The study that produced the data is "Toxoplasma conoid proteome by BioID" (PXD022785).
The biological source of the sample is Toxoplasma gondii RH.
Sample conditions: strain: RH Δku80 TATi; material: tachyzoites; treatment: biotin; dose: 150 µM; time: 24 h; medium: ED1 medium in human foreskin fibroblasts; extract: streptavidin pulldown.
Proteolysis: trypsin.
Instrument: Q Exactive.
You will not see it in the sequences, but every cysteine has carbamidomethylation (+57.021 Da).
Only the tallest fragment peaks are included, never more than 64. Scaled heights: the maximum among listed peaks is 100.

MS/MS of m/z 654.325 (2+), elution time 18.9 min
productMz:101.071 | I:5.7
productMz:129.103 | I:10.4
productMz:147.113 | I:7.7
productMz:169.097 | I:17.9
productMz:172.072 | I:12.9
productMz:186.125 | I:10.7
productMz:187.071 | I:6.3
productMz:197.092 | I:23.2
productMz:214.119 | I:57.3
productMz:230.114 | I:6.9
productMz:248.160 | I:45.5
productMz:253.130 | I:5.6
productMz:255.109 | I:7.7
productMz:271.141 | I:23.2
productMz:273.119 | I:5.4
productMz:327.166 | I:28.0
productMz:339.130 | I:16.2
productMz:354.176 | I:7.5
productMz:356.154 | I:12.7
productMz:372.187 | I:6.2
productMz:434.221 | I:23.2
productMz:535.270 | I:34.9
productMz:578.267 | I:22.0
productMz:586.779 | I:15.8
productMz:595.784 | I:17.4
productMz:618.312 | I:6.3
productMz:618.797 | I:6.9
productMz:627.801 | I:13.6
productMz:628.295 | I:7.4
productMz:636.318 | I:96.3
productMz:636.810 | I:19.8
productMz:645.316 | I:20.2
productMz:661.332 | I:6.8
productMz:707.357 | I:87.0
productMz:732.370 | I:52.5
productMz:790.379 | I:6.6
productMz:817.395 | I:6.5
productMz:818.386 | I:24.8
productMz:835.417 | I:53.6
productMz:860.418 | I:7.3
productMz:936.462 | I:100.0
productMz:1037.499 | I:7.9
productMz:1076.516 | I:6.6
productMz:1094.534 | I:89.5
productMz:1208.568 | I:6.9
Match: VNGTTQATTGETK
Chance of being right: 0.99
Chemical formula: C52H90N16O23 | Explained intensity: 78% | Backbone bonds with an ion: 11 of 12 | Protein match: Uncharacterized protein (BN1205_020040, B9PIE6) | Protein positions: 343-355 | Neutral mass: 1306.635 Da | Residues whose order the peaks leave open: G10-E11
What each peak is: 936.462 is y(9), 636.318 is y(6), 1094.534 is y(11), 707.357 is y(7), 214.119 is b(2), 835.417 is y(8), 248.160 is y(2), 535.270 is y(5), 818.386 is y(8)-NH3, 271.141 is b(3), 197.092 is b(2)-NH3, 434.221 is y(4), 645.316 is precursor-H2O^2, 595.784 is y(12)-H2O^2, 172.072 is int NG, 186.125 is a(2), 129.103 is y(1)-H2O, 1037.499 is y(10), 255.109 is int NGT-H2O, 147.113 is y(1), 354.176 is y(7)^2, 230.114 is int TQ, 1208.568 is y(12), 1076.516 is y(11)-H2O, 817.395 is y(8)-H2O, 618.312 is y(6)-H2O, 187.071 is int GE, 372.187 is b(4), 101.071 is immonium Q, 253.130 is b(3)-H2O, 273.119 is int NGT